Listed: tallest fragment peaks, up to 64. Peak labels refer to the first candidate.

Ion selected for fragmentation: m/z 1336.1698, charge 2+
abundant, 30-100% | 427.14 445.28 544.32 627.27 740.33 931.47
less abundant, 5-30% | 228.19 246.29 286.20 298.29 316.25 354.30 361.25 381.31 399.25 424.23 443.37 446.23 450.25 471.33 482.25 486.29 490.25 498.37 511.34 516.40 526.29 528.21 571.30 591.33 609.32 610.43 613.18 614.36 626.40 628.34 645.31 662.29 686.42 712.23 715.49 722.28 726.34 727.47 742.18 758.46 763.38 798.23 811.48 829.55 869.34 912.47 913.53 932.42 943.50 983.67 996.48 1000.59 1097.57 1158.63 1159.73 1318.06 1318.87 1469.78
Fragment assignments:
- 246.29: y2+ +VK
- 361.25: y3+ +D
- 490.25: y4+ +E
- 591.33: y5+ +T
- 662.29: y6+ +A
- 763.38: y7+ +T
- 931.47: y9+ +PA
- 1158.63: y12+ +GGL
- 1469.78: y15+ +PLT
- 316.25: b3+ +(+43.01)-TNG
- 445.28: b4+ +E
- 544.32: b5+ +V
- 645.31: b6+ +T
- 758.46: b7+ +L
- 943.50: b10+ +AGG
- 228.19: y2-H2O+
- 298.29: b3-H2O+
- 427.14: b4-H2O+
- 526.29: b5-H2O+
- 627.27: b6-H2O+
- 740.33: b7-H2O+
- 811.48: b8-H2O+
- 869.34: b9-NH3+
- 996.48: b11-H2O+
- 1097.57: b12-H2O+
- 516.40: a5+
- 829.55: b8+ or y17++
- 446.23: b4+ 13C
- 932.42: y9+ 13C
- 1159.73: y12+ 13C
Sequence: (+43.01)-TNGEVTLAGGATSPLTGGLPATATEDVK (prob. 0.90)
PTMs: carbamylation on the N-terminus | Chemical formula: C112H187N31O44 | Calculated monoisotopic mass: 2670.3348 Da | Matched intensity: 64% | Bond coverage: 15 of 27 | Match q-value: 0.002 | Residues the ladder does not order: T1-G3, A8-G10, A11-S13, P14-T16, G17-L19, P20-A21, V27-K28

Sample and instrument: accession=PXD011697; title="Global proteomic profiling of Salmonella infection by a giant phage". The sample derives from Salmonella phage SPN3US. Sample conditions: material: cells; medium: M9CA medium with glucose. Enzyme: trypsin. The mass spectrometer used for acquisition was Orbitrap Fusion Lumos. Fragments were measured at unit resolution, so match them within 0.5 m/z.